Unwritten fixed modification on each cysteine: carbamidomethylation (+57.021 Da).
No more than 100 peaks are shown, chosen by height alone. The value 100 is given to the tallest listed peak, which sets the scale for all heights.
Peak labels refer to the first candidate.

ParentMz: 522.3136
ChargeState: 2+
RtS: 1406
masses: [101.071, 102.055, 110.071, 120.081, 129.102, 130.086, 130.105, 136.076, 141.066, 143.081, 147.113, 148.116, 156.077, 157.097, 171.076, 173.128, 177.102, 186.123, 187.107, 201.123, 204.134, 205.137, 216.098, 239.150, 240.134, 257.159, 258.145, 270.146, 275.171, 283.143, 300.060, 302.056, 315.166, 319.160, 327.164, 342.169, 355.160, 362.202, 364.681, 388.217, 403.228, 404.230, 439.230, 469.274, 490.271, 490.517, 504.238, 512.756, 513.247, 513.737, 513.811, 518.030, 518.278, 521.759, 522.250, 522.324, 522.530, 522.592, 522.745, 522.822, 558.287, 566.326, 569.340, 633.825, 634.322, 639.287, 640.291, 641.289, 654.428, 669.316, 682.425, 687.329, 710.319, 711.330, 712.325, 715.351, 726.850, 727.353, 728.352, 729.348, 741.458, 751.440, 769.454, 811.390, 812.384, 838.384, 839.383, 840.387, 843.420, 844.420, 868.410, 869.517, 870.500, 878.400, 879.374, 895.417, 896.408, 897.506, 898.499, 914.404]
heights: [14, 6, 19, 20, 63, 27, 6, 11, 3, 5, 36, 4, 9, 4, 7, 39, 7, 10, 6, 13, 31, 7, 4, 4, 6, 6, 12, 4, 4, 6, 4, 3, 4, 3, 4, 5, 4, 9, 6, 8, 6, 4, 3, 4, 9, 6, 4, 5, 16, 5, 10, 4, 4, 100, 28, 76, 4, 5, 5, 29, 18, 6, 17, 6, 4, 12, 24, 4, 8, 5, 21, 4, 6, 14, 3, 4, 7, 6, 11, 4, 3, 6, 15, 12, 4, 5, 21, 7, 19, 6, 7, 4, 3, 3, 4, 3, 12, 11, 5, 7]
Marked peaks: 147.113 y1, 275.171 y2, 362.202 y3, 569.340 b5, 682.425 b6, 769.454 b7, 897.506 b8, 129.102 y1-H2O, 130.086 y1-NH3, 257.159 y2-H2O, 258.145 y2-NH3, 239.150 b2-NH3, 439.230 b4-NH3, 751.440 b7-H2O, 654.428 a6, 741.458 a7, 869.517 a8, 101.071 Q immonium, 102.055 E immonium, 130.105 y1-H2O M+1, 148.116 y1 M+1
What it could be:
* VREAIISQK (confidence 0.99)
Mods: none
Error: -0.8 ppm
Matched intensity: 25%
Bond coverage: 4 of 8
Stretches of unproven order: V1-I5

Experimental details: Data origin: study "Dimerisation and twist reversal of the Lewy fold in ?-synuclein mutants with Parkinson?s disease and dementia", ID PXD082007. The sample was prepared from Homo sapiens. Conditions of this sample: material: brain; extract: sarkosyl-insoluble fraction; method: label-free LC-MS/MS, Q Exactive Plus. Digestion was done with trypsin. Fragmented using HCD.